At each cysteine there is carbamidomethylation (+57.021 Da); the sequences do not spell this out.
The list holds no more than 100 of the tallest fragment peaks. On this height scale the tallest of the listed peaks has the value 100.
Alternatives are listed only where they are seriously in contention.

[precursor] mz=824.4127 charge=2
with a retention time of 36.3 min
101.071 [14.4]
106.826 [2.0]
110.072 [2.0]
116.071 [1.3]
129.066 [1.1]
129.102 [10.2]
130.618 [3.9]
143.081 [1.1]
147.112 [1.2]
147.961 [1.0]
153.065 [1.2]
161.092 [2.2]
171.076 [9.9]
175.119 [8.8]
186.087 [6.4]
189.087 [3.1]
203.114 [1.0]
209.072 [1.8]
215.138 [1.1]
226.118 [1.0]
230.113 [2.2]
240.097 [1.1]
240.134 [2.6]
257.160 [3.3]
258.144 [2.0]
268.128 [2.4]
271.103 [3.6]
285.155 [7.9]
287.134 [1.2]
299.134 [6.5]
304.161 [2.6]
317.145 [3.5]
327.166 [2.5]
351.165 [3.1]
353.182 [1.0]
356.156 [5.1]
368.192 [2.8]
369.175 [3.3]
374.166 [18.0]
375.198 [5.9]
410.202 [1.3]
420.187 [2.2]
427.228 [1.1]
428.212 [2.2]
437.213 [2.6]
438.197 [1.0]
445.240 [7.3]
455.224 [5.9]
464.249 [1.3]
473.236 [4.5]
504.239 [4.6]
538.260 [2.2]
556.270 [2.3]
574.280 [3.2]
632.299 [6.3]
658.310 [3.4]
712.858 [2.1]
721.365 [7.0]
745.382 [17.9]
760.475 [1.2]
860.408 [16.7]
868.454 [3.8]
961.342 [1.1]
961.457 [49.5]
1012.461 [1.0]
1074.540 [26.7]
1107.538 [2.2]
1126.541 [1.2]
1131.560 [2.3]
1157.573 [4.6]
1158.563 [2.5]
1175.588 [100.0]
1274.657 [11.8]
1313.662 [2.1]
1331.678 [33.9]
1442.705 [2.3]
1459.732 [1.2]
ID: STQGVTLTDLQEAER [99%]
Mods: none
Calculated monoisotopic mass: 1646.8111 Da
Error: -0.2 ppm
Intensity explained: 83%
Order taken from the database: S1-T2
Assigned peaks:
175.119,y1
304.161,y2
375.198,y3
504.239,y4
632.299,y5
745.382,y6
860.408,y7
961.457,y8
1074.540,y9
1175.588,y10
1274.657,y11
1331.678,y12
1459.732,y13
189.087,b2
317.145,b3
374.166,b4
473.236,b5
574.280,b6
287.134,y2-NH3
1157.573,y10-H2O
1158.563,y10-NH3
1313.662,y12-H2O
1442.705,y13-NH3
721.365,y13-H2O++
171.076,b2-H2O
299.134,b3-H2O
356.156,b4-H2O
455.224,b5-H2O
556.270,b6-H2O
161.092,a2
445.240,a5
186.087,int(QG)
215.138,int(TL)
230.113,int(TQ)
240.134,int(GVT-H2O)
258.144,int(GVT)
285.155,int(QGV)
101.071,Imm-Q

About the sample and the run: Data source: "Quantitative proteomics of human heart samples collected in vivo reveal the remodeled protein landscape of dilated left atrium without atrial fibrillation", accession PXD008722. Derived from Homo sapiens. The sample: material: right atrium biopsy; clinical group: mitral valve regurgitation; fraction: 6. Proteolytic enzyme: trypsin. Instrument: Q Exactive (fragmentation by HCD).